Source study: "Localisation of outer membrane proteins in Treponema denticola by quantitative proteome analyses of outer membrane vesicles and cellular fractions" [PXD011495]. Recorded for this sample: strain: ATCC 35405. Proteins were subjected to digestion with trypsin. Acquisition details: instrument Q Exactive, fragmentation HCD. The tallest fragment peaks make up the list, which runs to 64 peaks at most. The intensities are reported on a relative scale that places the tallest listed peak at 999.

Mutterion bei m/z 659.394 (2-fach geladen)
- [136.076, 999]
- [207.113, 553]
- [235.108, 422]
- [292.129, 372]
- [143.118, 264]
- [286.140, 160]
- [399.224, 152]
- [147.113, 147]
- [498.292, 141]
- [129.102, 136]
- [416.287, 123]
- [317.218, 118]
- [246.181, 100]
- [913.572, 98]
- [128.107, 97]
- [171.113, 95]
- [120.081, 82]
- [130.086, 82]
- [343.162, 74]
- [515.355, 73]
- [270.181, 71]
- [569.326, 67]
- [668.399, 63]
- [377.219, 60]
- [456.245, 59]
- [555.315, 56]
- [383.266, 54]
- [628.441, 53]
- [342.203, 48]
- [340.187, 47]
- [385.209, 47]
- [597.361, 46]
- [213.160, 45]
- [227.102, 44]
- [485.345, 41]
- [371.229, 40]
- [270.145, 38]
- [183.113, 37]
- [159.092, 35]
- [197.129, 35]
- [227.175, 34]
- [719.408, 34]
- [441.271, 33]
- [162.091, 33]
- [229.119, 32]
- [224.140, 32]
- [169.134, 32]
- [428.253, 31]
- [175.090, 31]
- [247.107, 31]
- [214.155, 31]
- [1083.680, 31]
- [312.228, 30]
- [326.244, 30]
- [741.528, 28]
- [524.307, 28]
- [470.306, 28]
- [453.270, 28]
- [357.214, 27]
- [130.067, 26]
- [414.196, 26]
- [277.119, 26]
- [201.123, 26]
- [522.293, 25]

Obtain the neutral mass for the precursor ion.
Using (m/z − 1.00728) × 2, the mass is 1316.773 Da.

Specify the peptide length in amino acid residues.
Number of residues: 13.

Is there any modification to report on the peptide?
Negative.

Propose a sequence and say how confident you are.
YAGIGDIIVVAVK (near certain, 99%)

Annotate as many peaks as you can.
  136.076 imm. Y
  207.113 a2+
  235.108 b2+
  292.129 b3+
  143.118 internal GI-CO
  286.140 internal IGD
  399.224 internal IGDI
  147.113 y1+
  129.102 y1-H2O+
  416.287 y4+
  317.218 y3+
  246.181 y2+
  913.572 y9+
  171.113 internal GI
  130.086 y1-NH3+
  343.162 internal GIGD
  515.355 y5+
  270.181 internal VVA
  383.266 internal IVVA
  628.441 y6+
  342.203 internal DII
  213.160 internal IV
  227.175 internal II
  441.271 internal DIIV
  229.119 internal DI
  1083.680 y11+
  312.228 internal IVV
  326.244 internal IIV
  741.528 y7+
  201.123 internal DI-CO

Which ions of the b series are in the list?
b2 and b3.

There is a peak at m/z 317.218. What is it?
The peak at m/z 317.218 is the ion y3+, which here means the last 3 residues (AVK), charge 1+.

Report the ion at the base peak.
Ion imm. Y is the peak at m/z 136.076: the immonium ion of tyrosine.

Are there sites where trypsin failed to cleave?
No missed sites.